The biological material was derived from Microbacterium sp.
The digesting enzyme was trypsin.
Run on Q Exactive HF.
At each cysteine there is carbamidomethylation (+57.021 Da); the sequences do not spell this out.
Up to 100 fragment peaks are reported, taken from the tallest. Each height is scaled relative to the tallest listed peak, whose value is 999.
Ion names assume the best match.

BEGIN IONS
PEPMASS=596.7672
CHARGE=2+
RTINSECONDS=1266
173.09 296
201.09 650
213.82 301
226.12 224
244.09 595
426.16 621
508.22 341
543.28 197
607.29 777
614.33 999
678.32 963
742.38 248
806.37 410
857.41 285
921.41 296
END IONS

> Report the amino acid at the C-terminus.
The residue is arginine (R).

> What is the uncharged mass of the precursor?
Take the m/z, subtract 1.00728, multiply what remains by 2, and you get 1191.520 Da.

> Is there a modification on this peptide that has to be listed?
Yes, as follows: oxidation on M11.

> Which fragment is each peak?
173.09 (a2), 201.09 (b2), 244.09 (internal ADG), 426.16 (b5-H2O), 508.22 (y4), 607.29 (y5), 614.33 (y6-CH4SO), 678.32 (y6), 742.38 (y8-CH4SO), 806.37 (y8), 857.41 (y9-CH4SO), 921.41 (y9)

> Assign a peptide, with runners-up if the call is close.
EAADGAAVDAM(ox)R (99%)